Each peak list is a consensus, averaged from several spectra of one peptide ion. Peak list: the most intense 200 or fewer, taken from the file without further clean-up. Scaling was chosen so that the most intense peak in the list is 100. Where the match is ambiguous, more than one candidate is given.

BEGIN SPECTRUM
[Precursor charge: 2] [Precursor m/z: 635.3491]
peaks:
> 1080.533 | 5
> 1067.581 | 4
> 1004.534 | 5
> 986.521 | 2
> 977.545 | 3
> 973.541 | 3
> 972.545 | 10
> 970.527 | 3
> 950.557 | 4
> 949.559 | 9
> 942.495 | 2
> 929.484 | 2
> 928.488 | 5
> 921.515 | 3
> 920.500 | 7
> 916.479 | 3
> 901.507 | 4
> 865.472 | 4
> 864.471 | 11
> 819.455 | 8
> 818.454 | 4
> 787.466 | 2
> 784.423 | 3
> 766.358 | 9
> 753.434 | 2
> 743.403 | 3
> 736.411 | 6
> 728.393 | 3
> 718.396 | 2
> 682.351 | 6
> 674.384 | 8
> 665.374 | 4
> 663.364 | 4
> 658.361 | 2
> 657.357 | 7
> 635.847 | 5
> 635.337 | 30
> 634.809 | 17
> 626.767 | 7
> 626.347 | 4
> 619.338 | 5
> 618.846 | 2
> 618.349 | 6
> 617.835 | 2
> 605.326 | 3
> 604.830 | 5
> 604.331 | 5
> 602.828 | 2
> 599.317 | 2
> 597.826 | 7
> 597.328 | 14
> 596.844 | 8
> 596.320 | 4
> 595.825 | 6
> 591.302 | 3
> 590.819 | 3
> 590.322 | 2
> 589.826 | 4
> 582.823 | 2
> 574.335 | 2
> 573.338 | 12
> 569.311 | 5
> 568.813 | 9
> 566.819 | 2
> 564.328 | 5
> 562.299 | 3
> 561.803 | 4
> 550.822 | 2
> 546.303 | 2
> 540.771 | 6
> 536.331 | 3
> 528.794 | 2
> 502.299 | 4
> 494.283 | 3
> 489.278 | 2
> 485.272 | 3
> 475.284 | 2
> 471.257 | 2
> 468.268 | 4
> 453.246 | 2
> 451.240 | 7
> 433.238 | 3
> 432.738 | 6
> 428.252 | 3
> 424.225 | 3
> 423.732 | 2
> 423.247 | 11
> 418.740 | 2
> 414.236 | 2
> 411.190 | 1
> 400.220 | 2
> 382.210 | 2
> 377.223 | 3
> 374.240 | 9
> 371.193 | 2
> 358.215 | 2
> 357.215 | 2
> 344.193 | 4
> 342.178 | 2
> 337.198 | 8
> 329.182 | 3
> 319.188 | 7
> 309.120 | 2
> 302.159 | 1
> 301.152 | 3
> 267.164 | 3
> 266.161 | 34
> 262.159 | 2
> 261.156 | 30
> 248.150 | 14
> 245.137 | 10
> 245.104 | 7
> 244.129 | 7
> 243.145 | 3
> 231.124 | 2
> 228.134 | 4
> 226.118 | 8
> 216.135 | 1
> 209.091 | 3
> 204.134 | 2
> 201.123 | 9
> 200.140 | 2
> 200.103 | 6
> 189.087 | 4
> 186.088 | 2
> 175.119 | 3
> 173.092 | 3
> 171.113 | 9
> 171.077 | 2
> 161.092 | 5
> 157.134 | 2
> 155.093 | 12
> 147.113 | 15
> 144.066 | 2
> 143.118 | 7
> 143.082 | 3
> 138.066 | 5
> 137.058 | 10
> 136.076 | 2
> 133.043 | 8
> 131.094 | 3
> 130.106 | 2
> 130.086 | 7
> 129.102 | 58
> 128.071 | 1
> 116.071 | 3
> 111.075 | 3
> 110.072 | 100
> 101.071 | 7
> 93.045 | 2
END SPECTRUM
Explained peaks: imm(Q) at 101.071 | imm(H) at 110.072 | imm(H)+i at 111.075 | y(1)-18 at 129.102 | y(1)-17 at 130.086 | y(1)-18+i at 130.106 | y(1) at 147.113 | y(2)-18 at 243.145 | y(2)-17 at 244.129 | b(2)-18 at 248.150 | y(2) at 261.156 | y(2)+i at 262.159 | b(2) at 266.161 | b(2)+i at 267.164 | internal TAQ at 301.152 | internal TAQ+i at 302.159 | b(3)-18 at 319.188 | y(6)-17^2 at 329.182 | b(3) at 337.198 | y(3)-17 at 357.215 | y(3) at 374.240 | internal TAQI at 414.236 | a(4) at 423.247 | b(4) at 451.240 | y(4)-17 at 485.272 | y(4) at 502.299 | y(10)^2 at 566.819 | y(5) at 573.338 | y(5)+i at 574.335 | precursor-18^2 at 626.347 | y(6)-17 at 657.357 | y(6)-17+i at 658.361 | y(6) at 674.384 | y(7) at 819.455 | y(8)-17 at 916.479 | y(9)-18 at 986.521 | y(9) at 1004.534
Top hit: HKANL(diox)TAQINK (prob. 0.99)
Mods: dioxidation on L5
Formula: C53H92N18O18
Share of listed intensity explained: 44%
Cleavages seen: 10 of 10
Protein: Small ribosomal subunit protein bS20 (rpsT, P0A7U7)
Residues the ladder does not order: none

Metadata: Sample organism: Escherichia coli. Fragmentation was carried out by HCD.